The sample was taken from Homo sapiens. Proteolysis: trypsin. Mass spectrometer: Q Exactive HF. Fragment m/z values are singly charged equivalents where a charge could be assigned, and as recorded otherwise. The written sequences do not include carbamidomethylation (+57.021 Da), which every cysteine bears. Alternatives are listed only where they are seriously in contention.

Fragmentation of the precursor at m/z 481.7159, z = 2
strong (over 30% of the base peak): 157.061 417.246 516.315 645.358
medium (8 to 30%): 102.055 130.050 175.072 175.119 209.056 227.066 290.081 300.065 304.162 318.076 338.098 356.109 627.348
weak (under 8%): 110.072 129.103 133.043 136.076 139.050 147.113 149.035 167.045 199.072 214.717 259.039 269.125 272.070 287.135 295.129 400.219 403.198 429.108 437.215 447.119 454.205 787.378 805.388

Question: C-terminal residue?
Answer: R, that is, arginine.

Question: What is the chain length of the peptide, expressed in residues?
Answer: 7 residues long.

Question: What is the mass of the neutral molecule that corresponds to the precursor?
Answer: 961.417 Da, where the mass equals 2 times (m/z − 1.00728).

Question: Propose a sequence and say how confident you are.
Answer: (+42.01)-DCEVIER - 0.85; anything else - 0.15

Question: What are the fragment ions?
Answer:
imm(E): 102.055
a1: 130.050
imm(C(cam)): 133.043
y1: 175.119
y2-NH3: 287.135
a2: 290.081
b2-H2O: 300.065
y2: 304.162
b2: 318.076
y3-NH3: 400.219
y6++: 403.198
y3: 417.246
b3-H2O: 429.108
b3: 447.119
y4: 516.315
y5-H2O: 627.348
y5: 645.358
y6-H2O: 787.378
y6: 805.388

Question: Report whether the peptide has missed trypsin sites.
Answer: Zero missed sites.